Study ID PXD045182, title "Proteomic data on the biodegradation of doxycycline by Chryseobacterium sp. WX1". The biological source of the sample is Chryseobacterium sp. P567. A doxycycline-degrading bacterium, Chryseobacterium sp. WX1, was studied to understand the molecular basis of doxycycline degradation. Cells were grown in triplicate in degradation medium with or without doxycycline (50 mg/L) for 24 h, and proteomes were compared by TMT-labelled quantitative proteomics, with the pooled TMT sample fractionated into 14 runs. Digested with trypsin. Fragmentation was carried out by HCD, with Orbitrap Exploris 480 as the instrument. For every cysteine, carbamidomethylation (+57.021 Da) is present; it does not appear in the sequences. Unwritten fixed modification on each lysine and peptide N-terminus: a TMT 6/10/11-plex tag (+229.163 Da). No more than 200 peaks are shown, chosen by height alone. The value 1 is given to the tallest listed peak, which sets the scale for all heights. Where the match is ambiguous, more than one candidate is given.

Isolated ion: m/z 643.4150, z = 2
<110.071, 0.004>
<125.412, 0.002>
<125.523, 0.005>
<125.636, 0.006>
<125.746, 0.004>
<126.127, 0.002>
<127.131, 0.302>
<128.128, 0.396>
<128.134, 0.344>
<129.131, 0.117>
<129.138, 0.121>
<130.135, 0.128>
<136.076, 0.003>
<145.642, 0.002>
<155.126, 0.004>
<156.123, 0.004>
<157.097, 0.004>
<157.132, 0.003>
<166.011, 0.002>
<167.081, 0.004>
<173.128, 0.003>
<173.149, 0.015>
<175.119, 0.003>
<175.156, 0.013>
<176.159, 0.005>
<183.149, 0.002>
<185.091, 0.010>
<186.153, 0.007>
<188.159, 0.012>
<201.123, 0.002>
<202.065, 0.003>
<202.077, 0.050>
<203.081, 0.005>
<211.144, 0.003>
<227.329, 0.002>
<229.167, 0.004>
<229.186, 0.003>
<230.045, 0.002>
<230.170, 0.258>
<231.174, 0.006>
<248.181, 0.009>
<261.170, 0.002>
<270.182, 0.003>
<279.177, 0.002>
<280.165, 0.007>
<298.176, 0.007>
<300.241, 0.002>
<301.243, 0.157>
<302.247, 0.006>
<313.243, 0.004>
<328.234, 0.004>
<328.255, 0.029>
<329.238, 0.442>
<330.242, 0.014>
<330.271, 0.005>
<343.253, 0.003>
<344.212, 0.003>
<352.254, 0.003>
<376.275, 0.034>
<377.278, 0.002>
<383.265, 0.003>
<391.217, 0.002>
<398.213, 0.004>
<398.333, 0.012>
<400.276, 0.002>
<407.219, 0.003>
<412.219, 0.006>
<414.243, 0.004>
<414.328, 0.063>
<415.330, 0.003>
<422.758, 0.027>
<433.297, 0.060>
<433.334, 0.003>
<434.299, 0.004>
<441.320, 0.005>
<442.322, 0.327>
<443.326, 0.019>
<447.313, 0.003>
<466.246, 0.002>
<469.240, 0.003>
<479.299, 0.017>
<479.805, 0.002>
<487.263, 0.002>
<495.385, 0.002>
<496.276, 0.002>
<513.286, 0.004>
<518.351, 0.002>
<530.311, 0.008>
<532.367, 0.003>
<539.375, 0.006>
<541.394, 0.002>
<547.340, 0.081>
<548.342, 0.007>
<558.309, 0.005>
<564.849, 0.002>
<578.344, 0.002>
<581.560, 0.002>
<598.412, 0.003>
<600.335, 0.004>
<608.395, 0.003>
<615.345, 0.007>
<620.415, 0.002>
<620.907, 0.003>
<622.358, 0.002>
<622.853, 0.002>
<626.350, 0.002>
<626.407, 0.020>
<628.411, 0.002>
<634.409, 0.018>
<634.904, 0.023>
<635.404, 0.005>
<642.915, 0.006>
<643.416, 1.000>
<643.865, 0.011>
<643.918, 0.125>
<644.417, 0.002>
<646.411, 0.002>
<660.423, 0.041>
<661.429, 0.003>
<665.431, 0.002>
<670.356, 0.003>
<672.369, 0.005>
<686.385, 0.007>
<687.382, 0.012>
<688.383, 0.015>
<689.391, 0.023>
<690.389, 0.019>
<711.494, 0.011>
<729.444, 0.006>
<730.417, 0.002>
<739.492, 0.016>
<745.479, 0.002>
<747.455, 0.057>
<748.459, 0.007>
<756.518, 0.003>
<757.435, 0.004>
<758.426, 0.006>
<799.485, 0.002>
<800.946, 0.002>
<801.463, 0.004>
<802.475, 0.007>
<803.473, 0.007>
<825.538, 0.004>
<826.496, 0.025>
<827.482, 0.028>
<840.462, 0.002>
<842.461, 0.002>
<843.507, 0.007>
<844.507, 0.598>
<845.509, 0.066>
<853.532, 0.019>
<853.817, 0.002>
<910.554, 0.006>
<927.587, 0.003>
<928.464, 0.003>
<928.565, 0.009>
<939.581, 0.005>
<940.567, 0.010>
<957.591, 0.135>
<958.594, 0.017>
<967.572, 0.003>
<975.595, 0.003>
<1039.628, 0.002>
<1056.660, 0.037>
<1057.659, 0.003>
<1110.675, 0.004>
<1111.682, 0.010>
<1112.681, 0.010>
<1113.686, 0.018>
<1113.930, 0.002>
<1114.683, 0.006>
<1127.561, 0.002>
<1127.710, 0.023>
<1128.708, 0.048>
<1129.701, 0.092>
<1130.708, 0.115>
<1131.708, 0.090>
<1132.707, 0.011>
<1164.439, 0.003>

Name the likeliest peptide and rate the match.
VIPSLNGK 99%

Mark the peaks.
376.275 y1 | 433.297 y2 | 547.340 y3 | 660.423 y4 | 747.455 y5 | 844.507 y6 | 422.758 y6++ | 957.591 y7 | 479.299 y7++ | 329.238 b1 | 442.322 b2 | 539.375 b3 | 626.407 b4 | 739.492 b5 | 853.532 b6 | 910.554 b7 | 530.311 y3-NH3 | 729.444 y5-H2O | 826.496 y6-H2O | 827.482 y6-NH3 | 414.243 y6-NH3++ | 939.581 y7-H2O | 940.567 y7-NH3 | 608.395 b4-H2O | 301.243 a1 | 414.328 a2 | 598.412 a4 | 711.494 a5 | 825.538 a6 | 634.409 precursor-H2O++ | 634.904 precursor-NH3++ | 643.416 precursor++ | 157.097 internal PS-CO | 167.081 internal PS-H2O | 173.128 internal SL-CO | 183.149 internal IP-CO | 185.091 internal PS | 201.123 internal SL | 211.144 internal IP | 280.165 internal IPS-H2O | 298.176 internal IPS | 412.219 internal PSLN | 469.240 internal PSLNG | 230.170 intact tag | 126.127 reporter | 127.131 reporter | 128.128 reporter | 128.134 reporter | 129.131 reporter | 129.138 reporter | 130.135 reporter | 231.174 intact tag isotope | 302.247 a1 isotope | 330.242 b1 isotope | 377.278 y1 isotope | 415.330 a2 isotope | 434.299 y2 isotope | 443.326 b2 isotope | 479.805 y7++ isotope | 548.342 y3 isotope | 635.404 precursor-NH3++ isotope | 643.918 precursor++ isotope | 644.417 precursor++ 2nd isotope | 661.429 y4 isotope | 748.459 y5 isotope | 845.509 y6 isotope | 958.594 y7 isotope

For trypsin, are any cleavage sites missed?
There are none.

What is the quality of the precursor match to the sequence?
Since the calculated m/z is 643.4158, the error works out to -1.3 ppm.

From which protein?
Glyceraldehyde-3-phosphate dehydrogenase (AOB46_06900, A0A0N0IX60, Chryseobacterium indologenes), residues 220 to 227 (not unique: other genes encoding it, 3).

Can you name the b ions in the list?
b1, b2, b3, b4, b5, b6 and b7.